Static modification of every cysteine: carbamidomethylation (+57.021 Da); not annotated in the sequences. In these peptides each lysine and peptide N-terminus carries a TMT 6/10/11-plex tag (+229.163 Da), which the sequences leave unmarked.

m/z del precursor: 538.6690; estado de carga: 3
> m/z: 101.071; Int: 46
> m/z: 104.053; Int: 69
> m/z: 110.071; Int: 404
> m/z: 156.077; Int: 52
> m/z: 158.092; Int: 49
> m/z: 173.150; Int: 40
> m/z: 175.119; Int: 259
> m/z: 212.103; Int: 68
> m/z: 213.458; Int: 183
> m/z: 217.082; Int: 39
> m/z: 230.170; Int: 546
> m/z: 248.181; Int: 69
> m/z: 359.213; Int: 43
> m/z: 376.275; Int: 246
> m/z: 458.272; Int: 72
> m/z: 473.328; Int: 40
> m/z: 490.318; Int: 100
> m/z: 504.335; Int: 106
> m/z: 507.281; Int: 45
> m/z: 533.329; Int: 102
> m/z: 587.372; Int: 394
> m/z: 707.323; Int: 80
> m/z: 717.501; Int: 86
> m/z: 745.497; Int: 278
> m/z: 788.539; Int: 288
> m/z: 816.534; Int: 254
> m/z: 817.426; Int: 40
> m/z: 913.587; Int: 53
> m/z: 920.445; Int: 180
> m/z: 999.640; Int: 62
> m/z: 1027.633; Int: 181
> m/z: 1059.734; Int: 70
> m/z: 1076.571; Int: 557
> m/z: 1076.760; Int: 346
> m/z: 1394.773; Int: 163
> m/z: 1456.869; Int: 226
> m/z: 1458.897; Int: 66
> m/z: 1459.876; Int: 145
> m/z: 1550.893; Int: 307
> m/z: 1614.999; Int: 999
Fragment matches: {"y1": 376.275, "y2": 490.318, "y3": 587.372, "b3": 745.497, "b4": 816.534, "b5": 913.587, "b6": 1027.633, "a3": 717.501, "a4": 788.539, "a6": 999.640, "cleaved tag": 230.170}
Top hit: KASAPNPNK
P(correct): 0.99
Molecular formula: C63[13C]12H127N16[15N]3O19; Mass error: -1.1 ppm; Intensity explained: 34%; Backbone bonds with an ion: 6 of 8; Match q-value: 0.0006; Source protein: RasGAP-activating-like protein 1 (RASAL1, O95294); Residues: 669-677; Taxon: Homo sapiens

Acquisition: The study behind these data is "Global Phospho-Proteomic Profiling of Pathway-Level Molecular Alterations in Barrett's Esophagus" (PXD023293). Source species: Homo sapiens. Experimental condition: material: esophageal biopsy; multiplexed: Barrett's esophagus, paired adjacent normal and non-Barrett's control biopsies. Digestion: trypsin. MS instrument: Q Exactive HF-X. Peaks come from MaxQuant's processed lists, in which most multiply charged fragments are given as 1+.